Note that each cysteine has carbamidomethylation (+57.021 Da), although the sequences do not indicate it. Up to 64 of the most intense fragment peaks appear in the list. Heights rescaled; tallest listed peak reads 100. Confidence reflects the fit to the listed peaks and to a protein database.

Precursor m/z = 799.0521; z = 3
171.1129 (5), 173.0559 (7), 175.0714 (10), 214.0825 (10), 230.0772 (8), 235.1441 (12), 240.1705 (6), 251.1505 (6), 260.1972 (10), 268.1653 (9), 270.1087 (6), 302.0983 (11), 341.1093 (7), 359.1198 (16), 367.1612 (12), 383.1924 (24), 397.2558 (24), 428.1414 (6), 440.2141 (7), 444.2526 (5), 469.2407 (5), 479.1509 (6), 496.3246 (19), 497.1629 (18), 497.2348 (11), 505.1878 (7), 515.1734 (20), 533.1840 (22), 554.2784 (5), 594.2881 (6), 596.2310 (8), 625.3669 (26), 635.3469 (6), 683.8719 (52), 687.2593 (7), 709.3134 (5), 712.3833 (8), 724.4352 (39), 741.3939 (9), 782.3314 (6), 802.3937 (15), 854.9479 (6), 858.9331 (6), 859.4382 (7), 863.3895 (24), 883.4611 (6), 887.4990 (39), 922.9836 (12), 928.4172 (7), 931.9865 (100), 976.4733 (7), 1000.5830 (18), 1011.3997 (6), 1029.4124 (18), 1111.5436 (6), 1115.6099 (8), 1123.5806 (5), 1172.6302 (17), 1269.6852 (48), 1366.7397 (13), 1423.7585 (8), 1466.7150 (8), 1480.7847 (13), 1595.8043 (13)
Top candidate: SSGN[Deamidated]GEPGIN[Deamidated]GGPPGDLYVEVHIK, strong, 95%
PTMs: deamidation on N4 and deamidation on N10; Calculated mass: 2394.1339 Da; Error: +0.2 ppm; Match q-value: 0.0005; Source protein: Chaperone protein DnaJ (dnaJ, Q0K758); Residues: 238-261; Protein's organism: Cupriavidus necator
Assignments:
m/z 931.9865: y18^2+
m/z 683.8719: y12^2+
m/z 1269.6852: y11
m/z 724.4352: y6
m/z 887.4990: y7
m/z 625.3669: y5
m/z 383.1924: int PGIN[Deamidated]
m/z 397.2558: y3
m/z 533.1840: b6
m/z 515.1734: b6-18
m/z 496.3246: y4
m/z 1000.5830: y8
m/z 1029.4124: b12
m/z 1172.6302: y10
m/z 359.1198: int GN[Deamidated]GE
m/z 1366.7397: y12
m/z 1480.7847: y14
m/z 1595.8043: y15
m/z 367.1612: int PPGD
m/z 922.9836: y18-18^2+
m/z 302.0983: int N[Deamidated]GE
m/z 497.2348: int PGIN[Deamidated]GG
m/z 175.0714: b2
m/z 260.1972: y2
m/z 214.0825: b3-18
m/z 268.1653: int PGI
m/z 230.0772: int GN[Deamidated]G
m/z 1115.6099: y9
m/z 1423.7585: y13
m/z 712.3833: y13^2+
m/z 173.0559: int GN[Deamidated]
m/z 505.1878: a6
m/z 687.2593: b8
m/z 440.2141: int PGIN[Deamidated]G
m/z 635.3469: y11^2+
m/z 782.3314: b9-18
m/z 251.1505: int HI
m/z 270.1087: int PGD
m/z 883.4611: y17^2+
m/z 1011.3997: b12-18
m/z 854.9479: y16^2+
m/z 444.2526: y7^2+
m/z 171.1129: int GI

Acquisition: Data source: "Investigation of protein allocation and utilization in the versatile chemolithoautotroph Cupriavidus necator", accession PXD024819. The sample derives from Cupriavidus necator H16. Proteins were subjected to digestion with trypsin. Instrument = Q Exactive HF; fragmentation = HCD.